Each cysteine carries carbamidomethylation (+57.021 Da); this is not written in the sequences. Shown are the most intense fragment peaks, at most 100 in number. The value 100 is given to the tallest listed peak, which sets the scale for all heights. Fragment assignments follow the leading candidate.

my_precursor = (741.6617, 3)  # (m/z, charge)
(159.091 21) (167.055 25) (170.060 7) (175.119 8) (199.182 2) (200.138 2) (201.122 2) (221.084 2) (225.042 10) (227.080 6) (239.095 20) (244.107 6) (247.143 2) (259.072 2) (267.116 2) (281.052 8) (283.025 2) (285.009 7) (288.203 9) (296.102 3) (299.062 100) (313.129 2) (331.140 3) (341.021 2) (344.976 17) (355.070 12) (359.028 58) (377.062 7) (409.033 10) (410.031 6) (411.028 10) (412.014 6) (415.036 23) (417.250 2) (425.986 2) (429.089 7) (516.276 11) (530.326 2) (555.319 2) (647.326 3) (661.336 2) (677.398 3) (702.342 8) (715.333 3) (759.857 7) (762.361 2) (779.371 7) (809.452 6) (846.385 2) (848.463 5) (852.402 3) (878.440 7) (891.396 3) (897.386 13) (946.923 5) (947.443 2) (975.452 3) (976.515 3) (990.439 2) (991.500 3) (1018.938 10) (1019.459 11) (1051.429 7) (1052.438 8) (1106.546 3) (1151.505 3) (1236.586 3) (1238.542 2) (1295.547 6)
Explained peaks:
mz,ion
175.119,y_1 +R
647.326,y_6
762.361,y_7 +D
516.276,y_9²⁺ +LR
702.342,y_12²⁺ +AWD
759.857,y_13²⁺ +D
897.386,y_15²⁺ +CD
946.923,y_16²⁺ +V
990.439,y_17²⁺ +S
1018.938,y_18²⁺ +G
244.107,b_2 +WG
331.140,b_3 +S
313.129,b_3-H2O
159.091,W immonium
Sequence: WGSVCDDAWDLRDAAVACR, probability 99%
PTMs: only the fixed ones
Intensity explained: 18%
Backbone bonds with an ion: 10 of 18
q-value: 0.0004
Source protein: Soluble scavenger receptor cysteine-rich domain-containing protein SSC5D (SSC5D, A1L4H1)
Position in protein: 325-343
Observed mass: 2221.963 Da
Order not fixed by the main ion series: C5-D6, A8-D10, L11-R12, A14-C18

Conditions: Origin (species): Homo sapiens. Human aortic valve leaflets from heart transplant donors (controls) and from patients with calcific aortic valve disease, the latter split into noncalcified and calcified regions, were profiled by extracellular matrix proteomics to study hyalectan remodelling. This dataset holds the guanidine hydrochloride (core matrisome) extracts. Sample conditions: material: aortic valve leaflet; extract: 4 M guanidine hydrochloride extract (core matrisome), deglycosylated. The peptides result from digestion with trypsin. Mass spectrometer Q Exactive HF, fragmentation HCD.